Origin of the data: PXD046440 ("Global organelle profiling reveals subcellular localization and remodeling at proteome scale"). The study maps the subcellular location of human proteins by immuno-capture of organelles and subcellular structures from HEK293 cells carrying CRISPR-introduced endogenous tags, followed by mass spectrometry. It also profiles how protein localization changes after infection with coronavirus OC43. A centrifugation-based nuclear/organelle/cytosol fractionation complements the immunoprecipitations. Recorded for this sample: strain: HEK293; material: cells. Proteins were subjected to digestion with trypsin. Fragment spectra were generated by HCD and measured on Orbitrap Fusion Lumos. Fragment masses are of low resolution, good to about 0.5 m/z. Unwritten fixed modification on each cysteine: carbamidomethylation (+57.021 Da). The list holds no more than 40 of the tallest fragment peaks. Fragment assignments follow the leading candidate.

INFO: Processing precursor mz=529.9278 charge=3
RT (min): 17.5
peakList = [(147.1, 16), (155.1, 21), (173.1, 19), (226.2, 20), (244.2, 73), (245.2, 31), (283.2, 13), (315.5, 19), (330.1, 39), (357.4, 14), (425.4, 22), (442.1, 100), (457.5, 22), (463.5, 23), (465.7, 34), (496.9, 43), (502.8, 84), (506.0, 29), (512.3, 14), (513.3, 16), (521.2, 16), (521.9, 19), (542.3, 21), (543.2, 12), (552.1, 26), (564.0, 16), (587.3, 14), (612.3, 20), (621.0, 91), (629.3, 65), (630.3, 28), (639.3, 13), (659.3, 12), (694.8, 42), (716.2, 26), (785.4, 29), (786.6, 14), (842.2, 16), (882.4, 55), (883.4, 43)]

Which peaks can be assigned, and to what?
147.1 y1; 244.2 y2; 357.4 y3; 542.3 y5; 629.3 y6; 315.5 y6++; 785.4 y8; 882.4 y9; 442.1 y9++; 506.0 y10++; 621.0 y12++; 694.8 y13++; 463.5 y13+++; 552.1 b11++; 226.2 y2-H2O; 330.1 b3-H2O; 173.1 a2; 630.3 y6 isotope

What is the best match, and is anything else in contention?
EAM[+15.9949]DDKPGVSGQLPK
Match probability: 99%

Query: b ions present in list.
b11.

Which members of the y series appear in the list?
y1, y2, y3, y5, y6, y8, y9, y10, y12 and y13.